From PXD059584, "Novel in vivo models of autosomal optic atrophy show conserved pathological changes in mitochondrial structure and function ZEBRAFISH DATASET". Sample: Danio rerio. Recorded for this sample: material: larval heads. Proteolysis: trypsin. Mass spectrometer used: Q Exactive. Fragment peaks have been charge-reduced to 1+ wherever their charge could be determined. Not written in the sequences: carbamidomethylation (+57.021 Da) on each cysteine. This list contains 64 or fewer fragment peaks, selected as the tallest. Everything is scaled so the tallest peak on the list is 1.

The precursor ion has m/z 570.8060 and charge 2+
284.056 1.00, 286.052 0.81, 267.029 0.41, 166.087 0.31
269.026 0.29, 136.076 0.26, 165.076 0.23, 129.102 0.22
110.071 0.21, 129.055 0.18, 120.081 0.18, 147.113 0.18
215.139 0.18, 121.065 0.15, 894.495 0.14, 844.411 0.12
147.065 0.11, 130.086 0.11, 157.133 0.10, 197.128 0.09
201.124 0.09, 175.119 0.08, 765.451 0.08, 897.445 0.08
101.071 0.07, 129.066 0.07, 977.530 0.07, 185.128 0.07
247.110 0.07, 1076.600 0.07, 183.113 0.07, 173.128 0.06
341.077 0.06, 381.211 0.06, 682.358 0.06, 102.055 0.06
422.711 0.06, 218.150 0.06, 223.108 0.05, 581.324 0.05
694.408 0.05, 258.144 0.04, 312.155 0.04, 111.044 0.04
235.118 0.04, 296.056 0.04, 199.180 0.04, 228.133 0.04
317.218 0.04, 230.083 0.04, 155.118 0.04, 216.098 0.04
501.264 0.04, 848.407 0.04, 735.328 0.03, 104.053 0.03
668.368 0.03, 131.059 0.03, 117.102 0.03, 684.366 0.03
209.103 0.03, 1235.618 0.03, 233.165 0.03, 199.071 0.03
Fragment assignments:
- y1 +K, 147.11
- y2 +A, 218.15
- y3 +Y, 381.21
- y5 +SL, 581.32
- y6 +L, 694.41
- y7 +A, 765.45
- y8 +E, 894.50
- b2 +VM(ox), 247.11
- y1-H2O, 129.10
- y1-NH3, 130.09
- y2-NH3, 201.12
- y9-CH4SO, 977.53
- b2-CH4SO, 183.11
- b3-CH4SO, 312.16
- immonium E, 102.06
- immonium M, 104.05
- immonium Y, 136.08
Putative IDs:
1. VM(ox)EALSLYAK (0.90)
Intensity explained: 22%
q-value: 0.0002
From protein: Signal transducing adaptor molecule (SH3 domain and ITAM motif) 1 (stam, A5PMY5)
Position in protein: 366-375
Order taken from the database: V1-M2, S6-L7